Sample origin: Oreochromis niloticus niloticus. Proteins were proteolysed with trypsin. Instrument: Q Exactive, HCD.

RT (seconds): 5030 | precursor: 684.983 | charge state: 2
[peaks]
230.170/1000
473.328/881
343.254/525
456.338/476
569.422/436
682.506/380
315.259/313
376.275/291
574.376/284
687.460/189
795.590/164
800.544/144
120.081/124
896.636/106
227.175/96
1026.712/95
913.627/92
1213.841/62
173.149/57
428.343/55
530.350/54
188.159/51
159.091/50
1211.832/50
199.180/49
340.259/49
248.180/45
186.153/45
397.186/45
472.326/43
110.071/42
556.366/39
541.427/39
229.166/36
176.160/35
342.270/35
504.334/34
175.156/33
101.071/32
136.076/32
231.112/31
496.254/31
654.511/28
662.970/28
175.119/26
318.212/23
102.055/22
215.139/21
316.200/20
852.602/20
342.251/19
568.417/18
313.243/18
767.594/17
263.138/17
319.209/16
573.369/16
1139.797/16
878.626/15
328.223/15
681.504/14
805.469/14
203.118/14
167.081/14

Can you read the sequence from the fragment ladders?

The precursor at m/z 684.983 with charge 2+ has a neutral mass of 1367.951 Da.

y series, C-terminal end first, starting from the mass of water plus a proton (19.018):
y1 376.275: +357.257 = K(+229.16)
y2 473.328: +97.053 = P
y3 574.376: +101.048 = T
y4 687.460: +113.084 = L/I
y5 800.544: +113.084 = L/I
y6 913.627: +113.083 = L/I
y7 1026.712: +113.085 = L/I
End of the y ladder to MH+: 342.25 = L/I with the terminal +229.16

Stepping through the b ions from the N-terminus, beginning from a proton (1.007):
b1 343.254: +342.247 = L/I with the terminal +229.16
b2 456.338: +113.084 = L/I
b3 569.422: +113.084 = L/I
b4 682.506: +113.084 = L/I
b5 795.590: +113.084 = L/I
b6 896.636: +101.046 = T
Going from the last b ion to the whole peptide (MH+ minus water): 454.31 = a gap consistent with K(+229.16) + P

The peptide (+229.16)-ILLLITPK(+229.16) is the match, with a theoretical mass of 1367.952 Da. The mass differences alone cannot distinguish L from I.

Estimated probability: 0.99
Ion assignments:
cleaved tag	230.170
y2	473.328
b1	343.254
b2	456.338
b3	569.422
b4	682.506
a1	315.259
y1	376.275
y3	574.376
y4	687.460
b5	795.590
y5	800.544
b6	896.636
int. LL	227.175
y7	1026.712
y6	913.627
a2	428.343
int. LL-CO	199.180
int. LLL	340.259
y3-H2O	556.366
a3	541.427
a4	654.511
int. IT	215.139
a5	767.594
b6-H2O	878.626
int. LIT	328.223